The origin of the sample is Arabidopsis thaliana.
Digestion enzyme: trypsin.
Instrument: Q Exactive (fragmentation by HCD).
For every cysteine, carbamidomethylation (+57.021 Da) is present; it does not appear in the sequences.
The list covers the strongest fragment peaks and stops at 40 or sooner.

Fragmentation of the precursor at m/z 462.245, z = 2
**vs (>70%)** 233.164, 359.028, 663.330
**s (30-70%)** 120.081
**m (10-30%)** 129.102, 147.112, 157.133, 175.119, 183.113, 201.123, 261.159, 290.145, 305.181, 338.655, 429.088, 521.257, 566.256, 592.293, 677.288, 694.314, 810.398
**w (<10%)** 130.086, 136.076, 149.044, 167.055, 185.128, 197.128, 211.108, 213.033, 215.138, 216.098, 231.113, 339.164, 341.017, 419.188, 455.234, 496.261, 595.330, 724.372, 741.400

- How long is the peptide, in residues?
  9 residues long.

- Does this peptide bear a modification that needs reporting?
  No, none.

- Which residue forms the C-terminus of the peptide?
  K, lysine.

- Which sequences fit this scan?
  LFAASESAK
Est. probability: 0.99
Other candidates: none close

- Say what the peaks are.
  147.11 y1, 305.18 y3, 521.26 y5, 592.29 y6, 663.33 y7, 810.40 y8, 261.16 b2, 129.10 y1-H2O, 130.09 y1-NH3, 201.12 y2-NH3, 233.16 a2, 120.08 imm F

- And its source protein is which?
  Uncharacterized protein (AN1_LOCUS5528, A0A654EL59), residues 214 to 222 (other genes whose proteins hold it: 4).

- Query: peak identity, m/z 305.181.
  m/z 305.181 = y3; the last 3 residues (SAK), charge 1+.

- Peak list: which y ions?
  y1, y3, y5, y6, y7 and y8.